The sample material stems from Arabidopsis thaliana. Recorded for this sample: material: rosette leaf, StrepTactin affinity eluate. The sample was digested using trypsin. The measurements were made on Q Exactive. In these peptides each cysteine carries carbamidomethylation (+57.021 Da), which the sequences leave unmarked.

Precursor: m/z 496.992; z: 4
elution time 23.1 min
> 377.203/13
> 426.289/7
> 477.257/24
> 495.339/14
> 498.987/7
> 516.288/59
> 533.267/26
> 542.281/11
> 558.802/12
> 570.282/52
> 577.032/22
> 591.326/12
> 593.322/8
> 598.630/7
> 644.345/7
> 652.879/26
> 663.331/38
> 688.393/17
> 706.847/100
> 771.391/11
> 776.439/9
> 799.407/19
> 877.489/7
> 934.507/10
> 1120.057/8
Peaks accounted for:
- y3 +MAR, 377.203
- y8++, 477.257
- y11++ +WGE, 663.331
- y12++ +S, 706.847
- y14++ +GK, 799.407
- y14+++, 533.267
Peptide call: NSWGKSWGESGYLRMAR (0.90)
Mods: none | Matched intensity: 42% | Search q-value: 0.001 | Order taken from the database: N1-W3, G4-K5, W7-E9, S10-R14, M15-R17